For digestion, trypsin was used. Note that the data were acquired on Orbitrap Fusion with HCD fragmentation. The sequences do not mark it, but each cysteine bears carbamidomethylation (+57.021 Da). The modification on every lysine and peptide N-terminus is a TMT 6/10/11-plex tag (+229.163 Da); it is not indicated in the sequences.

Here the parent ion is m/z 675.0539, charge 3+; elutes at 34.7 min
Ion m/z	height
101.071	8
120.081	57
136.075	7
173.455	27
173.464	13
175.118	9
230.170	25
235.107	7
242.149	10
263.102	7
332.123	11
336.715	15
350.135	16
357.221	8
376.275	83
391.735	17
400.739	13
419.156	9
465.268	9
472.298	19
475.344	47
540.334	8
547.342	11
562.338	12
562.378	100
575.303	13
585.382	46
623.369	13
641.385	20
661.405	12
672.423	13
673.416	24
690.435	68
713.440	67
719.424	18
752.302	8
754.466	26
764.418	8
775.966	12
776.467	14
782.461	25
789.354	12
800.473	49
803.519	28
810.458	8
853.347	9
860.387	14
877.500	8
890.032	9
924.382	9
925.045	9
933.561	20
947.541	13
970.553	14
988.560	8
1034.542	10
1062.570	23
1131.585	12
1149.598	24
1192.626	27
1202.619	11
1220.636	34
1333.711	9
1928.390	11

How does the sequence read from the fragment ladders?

The precursor at m/z 675.0539 with charge 3+ has a neutral mass of 2022.140 Da.

y-ion ladder, read starting at the C-terminus, from H2O plus a proton (19.018):
y1 376.275: +357.257 = K(+229.16)
y2 475.344: +99.069 = V
y3 562.378: +87.034 = S
y4 690.435: +128.057 = Q
y5 803.519: +113.084 = L/I
Beyond the last y ion, up to the whole peptide (MH+): 1219.63 = a gap (residues unknown)

From a start of one proton (1.007), the b ions read from the N-terminal end:
b2 472.298: +471.291 = tentatively E + L/I, after taking off the terminal +229.16, order unknown
b3 585.382: +113.084 = L/I
b4 713.440: +128.058 = Q
b5 800.473: +87.033 = S
b6 947.541: +147.068 = F
b7 1062.570: +115.029 = D
b8 1149.598: +87.028 = S
b9 1220.636: +71.038 = A
b10 1333.711: +113.075 = L/I

So far the sequence reads {471.291}LQSFDSALQSVK, with masses in place of the unread parts. Leu and Ile weigh the same, so both are written L.

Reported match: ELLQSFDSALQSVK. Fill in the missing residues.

[+229.1629]-EL weighs 471.290, for the gap of 471.291.
Peptide mass: 2022.140 Da (calculated).

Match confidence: confident
Matched peaks: [(562.378, "y3"), (376.275, "y1"), (690.435, "y4"), (713.440, "b4"), (120.081, "immonium F"), (800.473, "b5"), (475.344, "y2"), (585.382, "b3"), (1220.636, "b9"), (803.519, "y5"), (230.170, "tag ion"), (782.461, "b5-H2O"), (1149.598, "b8"), (1062.570, "b7"), (472.298, "b2"), (350.135, "internal SFD"), (336.715, "y4-H2O 2+"), (947.541, "b6"), (672.423, "y4-H2O"), (1131.585, "b8-H2O"), (1202.619, "b9-H2O"), (332.123, "internal SFD-H2O"), (242.149, "internal LQ"), (1333.711, "b10"), (101.071, "immonium Q"), (263.102, "internal FD"), (235.107, "internal SF")]